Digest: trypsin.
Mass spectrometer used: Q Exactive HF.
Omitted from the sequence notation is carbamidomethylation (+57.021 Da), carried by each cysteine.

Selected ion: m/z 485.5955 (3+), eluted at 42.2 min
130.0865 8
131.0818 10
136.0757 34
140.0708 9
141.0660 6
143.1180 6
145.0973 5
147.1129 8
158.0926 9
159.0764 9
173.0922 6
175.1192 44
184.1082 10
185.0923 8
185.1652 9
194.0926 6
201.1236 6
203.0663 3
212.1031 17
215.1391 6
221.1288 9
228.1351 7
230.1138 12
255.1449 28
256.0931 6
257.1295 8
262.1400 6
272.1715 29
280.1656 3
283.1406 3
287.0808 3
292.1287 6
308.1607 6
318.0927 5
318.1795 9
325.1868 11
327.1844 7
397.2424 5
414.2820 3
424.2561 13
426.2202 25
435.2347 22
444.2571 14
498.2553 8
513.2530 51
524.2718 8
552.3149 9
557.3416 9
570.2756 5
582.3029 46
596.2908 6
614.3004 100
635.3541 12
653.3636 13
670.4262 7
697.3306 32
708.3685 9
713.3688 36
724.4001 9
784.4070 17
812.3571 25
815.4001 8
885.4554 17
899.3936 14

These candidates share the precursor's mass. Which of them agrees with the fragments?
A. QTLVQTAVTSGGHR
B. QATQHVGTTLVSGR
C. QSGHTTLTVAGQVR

Best fit: A
How many b and y ions does each candidate match? 9 for A, 1 for B and 1 for C.

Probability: 99%
Ions assigned: 145.0973 [int TA-28], 158.0926 [y1-17], 173.0922 [int TA], 175.1192 [y1], 201.1236 [int VT], 212.1031 [b2-18], 215.1391 [int TL], 228.1351 [int VQ], 230.1138 [b2], 257.1295 [y5^2], 325.1868 [b3-18], 424.2561 [b4-18], 426.2202 [y4], 498.2553 [y10-18^2], 513.2530 [y5], 552.3149 [b5-18], 596.2908 [y6-18], 614.3004 [y6], 653.3636 [b6-18], 713.3688 [y7], 724.4001 [b7-18], 784.4070 [y8], 885.4554 [y9]